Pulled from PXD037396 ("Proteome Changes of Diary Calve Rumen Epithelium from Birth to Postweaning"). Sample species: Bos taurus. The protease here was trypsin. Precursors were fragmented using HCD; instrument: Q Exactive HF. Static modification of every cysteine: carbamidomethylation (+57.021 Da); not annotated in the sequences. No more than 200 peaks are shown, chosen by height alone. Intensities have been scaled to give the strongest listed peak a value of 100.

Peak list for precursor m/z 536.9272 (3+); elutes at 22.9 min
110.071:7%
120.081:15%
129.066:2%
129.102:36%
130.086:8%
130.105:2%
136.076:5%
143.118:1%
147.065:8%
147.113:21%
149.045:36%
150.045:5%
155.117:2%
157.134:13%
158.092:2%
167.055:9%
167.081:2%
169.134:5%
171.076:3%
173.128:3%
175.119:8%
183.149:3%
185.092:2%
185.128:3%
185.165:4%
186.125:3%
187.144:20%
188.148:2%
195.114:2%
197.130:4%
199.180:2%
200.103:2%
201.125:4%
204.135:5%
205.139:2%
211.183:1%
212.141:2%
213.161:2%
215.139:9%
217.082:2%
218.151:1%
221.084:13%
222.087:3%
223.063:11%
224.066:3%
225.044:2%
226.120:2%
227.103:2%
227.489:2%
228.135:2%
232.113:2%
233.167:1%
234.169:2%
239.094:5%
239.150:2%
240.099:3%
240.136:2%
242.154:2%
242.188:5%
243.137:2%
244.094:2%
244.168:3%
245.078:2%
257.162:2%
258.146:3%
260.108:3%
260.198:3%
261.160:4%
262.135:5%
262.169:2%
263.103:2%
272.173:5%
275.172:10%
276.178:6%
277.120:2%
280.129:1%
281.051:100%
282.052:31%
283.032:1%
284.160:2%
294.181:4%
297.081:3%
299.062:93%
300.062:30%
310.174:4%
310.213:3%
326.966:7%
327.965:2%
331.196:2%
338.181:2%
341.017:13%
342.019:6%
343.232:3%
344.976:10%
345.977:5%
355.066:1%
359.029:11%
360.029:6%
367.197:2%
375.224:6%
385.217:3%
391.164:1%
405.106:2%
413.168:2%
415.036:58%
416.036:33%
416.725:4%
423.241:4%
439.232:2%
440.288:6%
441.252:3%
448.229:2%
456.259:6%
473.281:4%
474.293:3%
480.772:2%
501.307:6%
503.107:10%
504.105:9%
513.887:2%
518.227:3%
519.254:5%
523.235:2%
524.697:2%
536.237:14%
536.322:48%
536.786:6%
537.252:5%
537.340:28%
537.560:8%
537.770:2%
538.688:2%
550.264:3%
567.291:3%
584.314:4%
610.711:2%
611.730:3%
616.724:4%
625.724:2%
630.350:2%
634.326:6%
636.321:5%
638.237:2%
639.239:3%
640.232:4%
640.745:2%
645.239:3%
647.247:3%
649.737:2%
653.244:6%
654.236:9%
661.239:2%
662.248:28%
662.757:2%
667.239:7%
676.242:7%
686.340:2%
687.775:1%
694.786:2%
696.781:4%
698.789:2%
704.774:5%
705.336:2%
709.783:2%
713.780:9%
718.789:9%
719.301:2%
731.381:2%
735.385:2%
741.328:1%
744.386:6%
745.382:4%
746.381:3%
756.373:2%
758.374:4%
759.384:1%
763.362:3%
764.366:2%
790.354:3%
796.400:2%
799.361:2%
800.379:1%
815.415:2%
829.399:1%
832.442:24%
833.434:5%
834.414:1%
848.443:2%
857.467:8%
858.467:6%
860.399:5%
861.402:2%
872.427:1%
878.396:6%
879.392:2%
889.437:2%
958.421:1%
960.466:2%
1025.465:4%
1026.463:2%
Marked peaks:
120.081 → b2-H2O++
129.102 → y1-H2O
130.086 → y1-NH3
130.105 → y1-H2O iso1
147.113 → y1
239.150 → b2-H2O
240.136 → b2-NH3
257.162 → b2
262.135 → y2
375.224 → y3
385.217 → b3
439.232 → b4-NH3
456.259 → b4
474.293 → y4
567.291 → b5-NH3
584.314 → b5
634.326 → y5
731.381 → b6
763.362 → y6
764.366 → y6 iso1
829.399 → b7-NH3
860.399 → y7-H2O
861.402 → y7-H2O iso1
878.396 → y7
879.392 → y7 iso1
958.421 → b8-NH3
1025.465 → y8
1026.463 → y8 iso1
Possible peptides:
1. KQQAQFDECVLDK [highly likely, 90%]
Chemical formula: C68H109N19O24S; Error: -1.0 ppm; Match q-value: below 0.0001; From protein: NADH dehydrogenase [ubiquinone] 1 alpha subcomplex subunit 8 (NDUFA8, P42029); Location: 102-114